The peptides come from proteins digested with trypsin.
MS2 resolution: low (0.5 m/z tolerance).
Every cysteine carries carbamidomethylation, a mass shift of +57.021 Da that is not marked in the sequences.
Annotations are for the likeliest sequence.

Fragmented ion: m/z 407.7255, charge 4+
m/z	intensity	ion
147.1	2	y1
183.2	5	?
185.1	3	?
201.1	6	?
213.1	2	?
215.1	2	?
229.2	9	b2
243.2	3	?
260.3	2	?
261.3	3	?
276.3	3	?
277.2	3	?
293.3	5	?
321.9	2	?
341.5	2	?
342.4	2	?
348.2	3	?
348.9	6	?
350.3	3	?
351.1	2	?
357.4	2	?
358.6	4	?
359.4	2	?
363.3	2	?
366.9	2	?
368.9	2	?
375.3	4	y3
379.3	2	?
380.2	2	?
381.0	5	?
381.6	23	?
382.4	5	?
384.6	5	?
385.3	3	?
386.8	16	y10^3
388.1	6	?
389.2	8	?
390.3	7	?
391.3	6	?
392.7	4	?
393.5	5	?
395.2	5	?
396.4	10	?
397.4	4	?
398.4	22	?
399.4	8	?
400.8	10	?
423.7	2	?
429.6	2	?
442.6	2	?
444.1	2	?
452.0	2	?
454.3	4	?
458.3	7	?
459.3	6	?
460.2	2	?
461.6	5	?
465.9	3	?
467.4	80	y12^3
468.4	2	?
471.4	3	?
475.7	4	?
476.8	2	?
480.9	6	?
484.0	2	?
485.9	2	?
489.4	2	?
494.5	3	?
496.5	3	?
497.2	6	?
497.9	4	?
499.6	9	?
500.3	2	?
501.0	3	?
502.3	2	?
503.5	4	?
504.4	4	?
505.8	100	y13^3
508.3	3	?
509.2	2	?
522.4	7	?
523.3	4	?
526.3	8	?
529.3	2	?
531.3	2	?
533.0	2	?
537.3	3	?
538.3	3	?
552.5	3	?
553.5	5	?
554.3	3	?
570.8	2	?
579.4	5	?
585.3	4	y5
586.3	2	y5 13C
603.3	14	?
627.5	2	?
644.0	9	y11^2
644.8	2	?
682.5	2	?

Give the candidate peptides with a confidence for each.
LDLEIHGHQPIVEK
P(correct): 0.99

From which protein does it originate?
Spectrin beta chain, brain 4 (A0A8W8I7X5), residues 1648 to 1661; the same sequence is also encoded elsewhere (other genes: 1).

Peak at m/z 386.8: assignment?
m/z 386.8 is labelled y10^3, which refers to the last 10 residues (IHGHQPIVEK), charge 3+.